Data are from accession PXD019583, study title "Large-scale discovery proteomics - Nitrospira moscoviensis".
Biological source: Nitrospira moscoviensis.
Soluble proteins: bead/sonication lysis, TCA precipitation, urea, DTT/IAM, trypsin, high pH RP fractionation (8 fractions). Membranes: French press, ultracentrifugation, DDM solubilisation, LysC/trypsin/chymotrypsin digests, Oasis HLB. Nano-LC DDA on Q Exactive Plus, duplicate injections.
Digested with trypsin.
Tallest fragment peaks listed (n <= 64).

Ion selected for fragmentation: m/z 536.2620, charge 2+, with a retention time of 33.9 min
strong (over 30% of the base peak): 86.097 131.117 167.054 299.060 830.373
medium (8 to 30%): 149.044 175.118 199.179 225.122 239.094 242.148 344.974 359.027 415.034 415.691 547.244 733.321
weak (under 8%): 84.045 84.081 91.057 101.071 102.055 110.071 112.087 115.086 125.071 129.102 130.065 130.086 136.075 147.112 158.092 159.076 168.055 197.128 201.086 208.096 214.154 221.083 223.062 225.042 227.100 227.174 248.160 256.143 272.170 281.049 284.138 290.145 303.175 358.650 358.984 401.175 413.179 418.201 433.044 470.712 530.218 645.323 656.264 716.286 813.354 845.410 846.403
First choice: LQPWEQDR
Estimated confidence: confident, 99%
Elemental formula: C47H70N14O15
Intensity explained: 44%
Protein match: Uncharacterized protein (NITMOv2_4428, A0A0K2GIL4)
Measured neutral mass: 1070.509 Da
Peaks accounted for: 84.045 is Imm-E-H2O, 86.097 is Imm-L/I, 101.071 is Imm-Q, 102.055 is Imm-E, 112.087 is Imm-R-NH3, 158.092 is y1-NH3, 175.118 is y1, 214.154 is a2, 225.122 is b2-NH3, 242.148 is b2, 256.143 is int. PW-CO, 284.138 is int. PW, 290.145 is y2, 358.650 is y5-NH3^2, 401.175 is y3-NH3, 413.179 is int. PWE, 415.691 is y6^2, 418.201 is y3, 470.712 is y7-H2O^2, 530.218 is y4-NH3, 547.244 is y4, 656.264 is int. PWEQD, 733.321 is y5, 813.354 is y6-NH3, 830.373 is y6